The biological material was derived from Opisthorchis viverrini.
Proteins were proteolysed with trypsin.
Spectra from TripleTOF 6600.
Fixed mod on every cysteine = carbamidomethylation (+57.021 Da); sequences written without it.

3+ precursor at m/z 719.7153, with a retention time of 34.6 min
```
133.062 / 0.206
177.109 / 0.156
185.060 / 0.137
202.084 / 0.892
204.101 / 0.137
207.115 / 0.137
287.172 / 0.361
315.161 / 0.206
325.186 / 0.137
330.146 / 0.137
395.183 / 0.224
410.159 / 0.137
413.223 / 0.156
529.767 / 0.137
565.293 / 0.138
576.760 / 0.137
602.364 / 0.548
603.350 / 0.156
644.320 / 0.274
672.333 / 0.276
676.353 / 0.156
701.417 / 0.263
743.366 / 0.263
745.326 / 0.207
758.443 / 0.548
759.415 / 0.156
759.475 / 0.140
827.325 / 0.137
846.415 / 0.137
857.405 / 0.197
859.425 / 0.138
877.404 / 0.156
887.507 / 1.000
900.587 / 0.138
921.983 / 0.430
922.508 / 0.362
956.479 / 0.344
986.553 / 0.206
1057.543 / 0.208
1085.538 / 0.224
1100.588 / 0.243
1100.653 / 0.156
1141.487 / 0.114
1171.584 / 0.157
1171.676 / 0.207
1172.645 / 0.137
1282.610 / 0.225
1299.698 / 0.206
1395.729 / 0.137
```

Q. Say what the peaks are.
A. b2-NH3 = 185.060 | b2 = 202.084 | a3 = 287.172 | b3 = 315.161 | internal NIP = 325.186 | internal PMT = 330.146 | b4-NH3 = 395.183 | y5 = 602.364 | b6 = 644.320 | internal PMTTLQ = 672.333 | y6 = 701.417 | b7 = 745.326 | y7 = 758.443 | y8 = 887.507 | y17^2+ = 921.983 | y9 = 986.553 | b10 = 1057.543 | y10 = 1100.588 | b11 = 1171.584 | y11 = 1171.676 | y12 = 1299.698 | y13-NH3 = 1395.729

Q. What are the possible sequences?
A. SNIPMTTLQANVEGVTNVLR 99%

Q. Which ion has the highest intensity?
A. The signal at m/z 887.507 is annotated y8: the last 8 residues (EGVTNVLR), charge 1+.

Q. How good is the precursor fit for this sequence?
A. The calculated m/z is 719.7159, so the error is -0.9 ppm.